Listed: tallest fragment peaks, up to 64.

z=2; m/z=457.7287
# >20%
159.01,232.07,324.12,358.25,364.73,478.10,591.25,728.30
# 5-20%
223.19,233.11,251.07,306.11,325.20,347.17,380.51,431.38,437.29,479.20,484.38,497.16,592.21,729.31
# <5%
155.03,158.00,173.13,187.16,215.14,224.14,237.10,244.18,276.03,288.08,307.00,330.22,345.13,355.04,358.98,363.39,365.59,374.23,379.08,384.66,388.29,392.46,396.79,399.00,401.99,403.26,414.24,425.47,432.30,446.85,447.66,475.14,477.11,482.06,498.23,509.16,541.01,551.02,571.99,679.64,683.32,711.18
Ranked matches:
1. SVHIMDGR | 99%
Theoretical neutral mass: 913.4440 Da
Mass error: -1.2 ppm
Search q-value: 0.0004
Species: Filifactor alocis
What each peak is: y6^2 at 364.73 | y2 at 232.07 | y5 at 591.25 | y4 at 478.10 | a2 at 159.01 | b3 at 324.12 | y6 at 728.30 | b3-H2O at 306.11 | y5 13C at 592.21 | y4 13C at 479.20 | y6 13C at 729.31 | b4 at 437.29 | y3 at 347.17 | b2 at 187.16 | b6 at 683.32 | y2-NH3 at 215.14

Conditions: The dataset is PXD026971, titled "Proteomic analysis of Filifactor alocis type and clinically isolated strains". Source species: Filifactor alocis. Digestion enzyme: trypsin. Instrument: Orbitrap Fusion, HCD. Fragment tolerance: 0.5 m/z.